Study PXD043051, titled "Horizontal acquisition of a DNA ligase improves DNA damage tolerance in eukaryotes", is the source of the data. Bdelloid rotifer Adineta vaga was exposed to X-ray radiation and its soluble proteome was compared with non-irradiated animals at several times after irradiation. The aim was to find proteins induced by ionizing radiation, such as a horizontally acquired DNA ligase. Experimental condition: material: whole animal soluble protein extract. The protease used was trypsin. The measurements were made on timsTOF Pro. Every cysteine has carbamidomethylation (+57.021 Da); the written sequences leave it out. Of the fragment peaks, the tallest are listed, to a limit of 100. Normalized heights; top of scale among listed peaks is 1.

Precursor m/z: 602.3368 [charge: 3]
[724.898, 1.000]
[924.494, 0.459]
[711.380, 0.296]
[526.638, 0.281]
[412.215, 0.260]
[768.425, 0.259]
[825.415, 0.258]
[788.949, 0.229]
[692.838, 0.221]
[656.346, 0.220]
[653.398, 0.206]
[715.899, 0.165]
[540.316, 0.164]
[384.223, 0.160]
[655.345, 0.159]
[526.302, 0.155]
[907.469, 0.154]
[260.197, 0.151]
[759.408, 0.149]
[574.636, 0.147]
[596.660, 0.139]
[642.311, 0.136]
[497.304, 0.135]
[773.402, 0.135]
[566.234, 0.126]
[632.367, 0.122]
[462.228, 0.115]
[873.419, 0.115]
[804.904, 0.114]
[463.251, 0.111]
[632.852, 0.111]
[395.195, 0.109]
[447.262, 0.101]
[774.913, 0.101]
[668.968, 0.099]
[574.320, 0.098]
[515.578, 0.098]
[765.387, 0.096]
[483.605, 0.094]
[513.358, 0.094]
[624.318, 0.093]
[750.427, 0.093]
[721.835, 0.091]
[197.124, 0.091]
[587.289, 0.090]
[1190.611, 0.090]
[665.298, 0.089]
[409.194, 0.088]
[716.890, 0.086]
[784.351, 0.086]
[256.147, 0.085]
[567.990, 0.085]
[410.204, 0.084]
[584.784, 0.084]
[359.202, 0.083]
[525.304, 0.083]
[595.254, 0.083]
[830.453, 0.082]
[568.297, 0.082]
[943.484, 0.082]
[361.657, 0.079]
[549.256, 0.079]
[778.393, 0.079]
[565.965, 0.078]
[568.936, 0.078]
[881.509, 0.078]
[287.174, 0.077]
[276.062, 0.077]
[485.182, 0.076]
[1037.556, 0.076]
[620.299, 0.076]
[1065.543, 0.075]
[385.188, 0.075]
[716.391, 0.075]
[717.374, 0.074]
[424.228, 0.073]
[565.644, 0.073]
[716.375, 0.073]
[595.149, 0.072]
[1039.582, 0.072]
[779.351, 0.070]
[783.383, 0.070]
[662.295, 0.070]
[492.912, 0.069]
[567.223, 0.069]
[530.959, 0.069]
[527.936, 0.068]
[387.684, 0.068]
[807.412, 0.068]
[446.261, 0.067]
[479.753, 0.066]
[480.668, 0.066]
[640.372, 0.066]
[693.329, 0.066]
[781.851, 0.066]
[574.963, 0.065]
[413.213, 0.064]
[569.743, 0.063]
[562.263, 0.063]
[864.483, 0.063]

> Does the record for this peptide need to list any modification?
Modifications to report: none.

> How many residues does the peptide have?
It contains 16 residues.

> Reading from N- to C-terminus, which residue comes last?
Lysine [K].

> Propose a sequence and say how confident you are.
DIKPSNILVNHQGEIK
Estimated confidence: high
Alternative assignments: none found

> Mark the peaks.
260.197 (y2), 446.261 (y4), 574.320 (y5), 711.380 (y6), 825.415 (y7), 413.213 (y7^2), 924.494 (y8), 1037.556 (y9), 632.852 (y11^2), 724.898 (y13^2), 788.949 (y14^2), 526.302 (y14^3), 655.345 (b6), 768.425 (b7), 881.509 (b8), 773.402 (b14^2), 807.412 (y7-18), 907.469 (y8-17), 715.899 (y13-18^2), 716.391 (y13-17^2), 750.427 (b7-18), 864.483 (b8-17), 596.660 (p-17^3), 525.304 (PSNIL internal), 526.638 (y14^3 13C), 716.890 (y13-17^2 13C)